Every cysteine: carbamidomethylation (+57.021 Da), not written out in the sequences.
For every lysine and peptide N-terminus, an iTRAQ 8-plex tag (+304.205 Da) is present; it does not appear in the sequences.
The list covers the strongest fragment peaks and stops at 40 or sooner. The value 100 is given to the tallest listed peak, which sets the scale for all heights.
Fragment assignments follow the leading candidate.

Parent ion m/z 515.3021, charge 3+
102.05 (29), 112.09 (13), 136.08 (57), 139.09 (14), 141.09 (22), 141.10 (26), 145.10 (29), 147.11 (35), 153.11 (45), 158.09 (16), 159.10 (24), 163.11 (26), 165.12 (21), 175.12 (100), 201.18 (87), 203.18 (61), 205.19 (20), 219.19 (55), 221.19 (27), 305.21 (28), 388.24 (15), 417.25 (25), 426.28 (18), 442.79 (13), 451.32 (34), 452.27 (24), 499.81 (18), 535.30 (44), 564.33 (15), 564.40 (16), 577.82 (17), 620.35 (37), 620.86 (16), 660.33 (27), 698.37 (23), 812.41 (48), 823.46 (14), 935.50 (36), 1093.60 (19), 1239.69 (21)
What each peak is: 175.12 y1 | 102.05 immonium E | 660.33 y5 | 417.25 y3 | 452.27 b1 | 499.81 b3++ | 158.09 y1-NH3 | 564.33 b4++ | 442.79 b2++ | 112.09 immonium R-NH3
Peptide call: FKNELER 0.95
Modified residues: only the fixed ones | Monoisotopic mass: 1542.8980 Da | Cleavages seen: 5 of 6 | Precursor neutral mass: 1542.884 Da | Stretches of unproven order: L5-E6

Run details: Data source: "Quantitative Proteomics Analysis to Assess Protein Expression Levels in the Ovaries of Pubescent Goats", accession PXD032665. Taxonomy: Capra hircus. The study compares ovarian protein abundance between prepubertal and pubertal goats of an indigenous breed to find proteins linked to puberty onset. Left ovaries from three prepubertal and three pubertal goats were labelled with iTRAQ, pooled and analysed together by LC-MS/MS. The sample: strain: Anhui white goat; material: ovary; itraq mix: prepubertal and pubertal ovaries. Peptides were generated by digestion with trypsin. Instrument | Q Exactive HF.